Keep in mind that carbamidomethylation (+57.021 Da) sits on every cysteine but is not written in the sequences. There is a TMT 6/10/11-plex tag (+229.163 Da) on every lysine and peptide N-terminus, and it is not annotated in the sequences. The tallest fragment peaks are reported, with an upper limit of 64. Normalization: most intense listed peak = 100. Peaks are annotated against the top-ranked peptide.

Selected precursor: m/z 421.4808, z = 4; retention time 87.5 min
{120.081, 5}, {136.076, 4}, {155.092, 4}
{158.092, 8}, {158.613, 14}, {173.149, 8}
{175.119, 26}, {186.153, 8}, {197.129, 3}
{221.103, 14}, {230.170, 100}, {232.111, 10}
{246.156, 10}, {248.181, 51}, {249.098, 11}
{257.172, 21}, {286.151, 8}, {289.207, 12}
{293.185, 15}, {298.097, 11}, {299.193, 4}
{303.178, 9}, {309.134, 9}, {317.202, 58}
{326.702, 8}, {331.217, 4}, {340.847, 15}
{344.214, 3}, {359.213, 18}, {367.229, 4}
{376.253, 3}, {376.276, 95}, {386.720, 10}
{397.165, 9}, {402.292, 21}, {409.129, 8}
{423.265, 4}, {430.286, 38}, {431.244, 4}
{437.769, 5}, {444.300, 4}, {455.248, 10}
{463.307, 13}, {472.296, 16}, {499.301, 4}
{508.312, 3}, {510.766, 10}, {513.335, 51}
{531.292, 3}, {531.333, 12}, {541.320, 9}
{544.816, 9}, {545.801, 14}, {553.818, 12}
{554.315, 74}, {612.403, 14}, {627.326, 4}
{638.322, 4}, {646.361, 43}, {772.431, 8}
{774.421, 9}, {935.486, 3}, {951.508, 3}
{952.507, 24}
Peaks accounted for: 376.276: y(1)+ | 513.335: y(2)+ | 257.172: y(2)++ | 612.403: y(3)+ | 772.431: y(4)+ | 386.720: y(4)++ | 455.248: y(5)++ | 317.202: b(1)+ | 430.286: b(2)+ | 531.333: b(3)+ | 646.361: b(4)+ | 774.421: b(5)+ | 510.766: y(6)-NH3++ | 289.207: a(1)+ | 402.292: a(2)+ | 298.097: int HC | 397.165: int HCV | 230.170: intact tag
Top hit: SLTDQHCVHK
Reliability: near certain, 99%
Modified residues: only the fixed ones
Theoretical neutral mass: 1681.8976 Da
Intensity explained: 52%
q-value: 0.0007
Protein's organism: Homo sapiens
Order not shown by the fragments: none

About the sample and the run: Biological source: Homo sapiens. Sample details: material: lung tissue; clinical group: never-smoker lung adenocarcinoma without EGFR or ALK alteration; extract: tryptic peptides, high-pH reversed-phase fraction, global proteome; fraction: 18. Digest: trypsin. The mass spectrometer used was Q Exactive, with HCD as the fragmentation method.